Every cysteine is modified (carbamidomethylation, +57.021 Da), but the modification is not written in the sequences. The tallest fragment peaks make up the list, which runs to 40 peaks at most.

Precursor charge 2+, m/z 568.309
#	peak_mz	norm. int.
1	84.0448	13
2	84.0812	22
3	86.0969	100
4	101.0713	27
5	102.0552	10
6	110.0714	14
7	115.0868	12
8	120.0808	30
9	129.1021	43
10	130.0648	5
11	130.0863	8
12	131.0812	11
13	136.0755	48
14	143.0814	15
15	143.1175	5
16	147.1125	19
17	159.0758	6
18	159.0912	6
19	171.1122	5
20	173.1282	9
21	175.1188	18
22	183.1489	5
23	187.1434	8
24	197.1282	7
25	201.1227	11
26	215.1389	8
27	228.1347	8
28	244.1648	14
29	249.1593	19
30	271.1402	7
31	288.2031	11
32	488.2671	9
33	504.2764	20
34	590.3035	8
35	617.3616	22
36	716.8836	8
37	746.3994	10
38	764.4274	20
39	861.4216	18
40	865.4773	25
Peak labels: 175.1188 = y(1); 288.2031 = y(2); 504.2764 = y(4); 617.3616 = y(5); 764.4274 = y(6); 865.4773 = y(7); 143.0814 = b(2); 271.1402 = b(3); 488.2671 = y(8)-H2O++; 115.0868 = a(2); 173.1282 = int LS-CO; 201.1227 = int LS; 84.0448 = immonium E-H2O; 86.0969 = immonium L/I; 101.0713 = immonium Q; 102.0552 = immonium E; 120.0808 = immonium F
What it could be:
1. AAQTFLSEIR (99%)
Modified residues: none; Elemental formula: C50H82N14O16; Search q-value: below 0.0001; Residues the ladder does not order: S7-E8

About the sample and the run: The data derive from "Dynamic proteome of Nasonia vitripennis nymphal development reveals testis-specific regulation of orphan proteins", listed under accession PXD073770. The material is from Nasonia vitripennis. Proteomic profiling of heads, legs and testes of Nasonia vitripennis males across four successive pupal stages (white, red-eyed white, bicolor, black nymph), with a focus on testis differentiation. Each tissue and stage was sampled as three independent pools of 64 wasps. The protease here was trypsin. Data were collected on Q Exactive HF.